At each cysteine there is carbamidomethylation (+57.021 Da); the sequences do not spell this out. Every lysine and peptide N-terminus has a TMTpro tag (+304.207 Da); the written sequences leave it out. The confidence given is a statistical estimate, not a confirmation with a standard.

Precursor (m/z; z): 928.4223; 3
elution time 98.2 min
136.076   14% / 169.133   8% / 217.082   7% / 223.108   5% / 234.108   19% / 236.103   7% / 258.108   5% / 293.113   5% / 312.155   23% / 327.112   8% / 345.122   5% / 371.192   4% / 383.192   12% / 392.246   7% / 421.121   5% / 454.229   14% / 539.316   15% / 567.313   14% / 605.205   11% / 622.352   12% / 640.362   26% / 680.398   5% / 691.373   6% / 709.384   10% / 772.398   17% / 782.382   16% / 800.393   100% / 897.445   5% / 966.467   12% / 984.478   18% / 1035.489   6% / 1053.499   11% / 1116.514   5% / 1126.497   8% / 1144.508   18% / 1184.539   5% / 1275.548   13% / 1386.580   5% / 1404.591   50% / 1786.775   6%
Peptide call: SFTCPSCMEPVDAALLSSYETN (confidence 99%)
Monoisotopic mass: 2782.2461 Da
Error: -0.4 ppm
Matched intensity: 88%
Precursor neutral mass: 2782.245 Da
Assignments:
136.08  imm. Y
217.08  y2-NH3
234.11  y2
258.11  DAA internal
293.11  YE internal
312.16  PVD internal
327.11  CPS-H2O internal
345.12  CPS internal
371.19  DAAL internal
383.19  PVDA internal
392.25  b1
421.12  CME internal
454.23  PVDAA internal
539.32  b2
567.31  PVDAAL internal
605.21  PSCME internal
622.35  b3-H2O
640.36  b3
772.40  a4
782.38  b4-H2O
800.39  b4
897.45  b5
966.47  b6-H2O
984.48  b6
1116.51  a7
1126.50  b7-H2O
1144.51  b7
1275.55  b8
1386.58  b9-H2O
1404.59  b9
1786.78  b13

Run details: Species: Rattus norvegicus. Sample conditions: material: hippocampus; time: young adult (8 weeks old at start); tmt mix: ethanol gavage and water gavage rats; fraction: 19. Digestion protease: trypsin. The instrument was Q Exactive HF.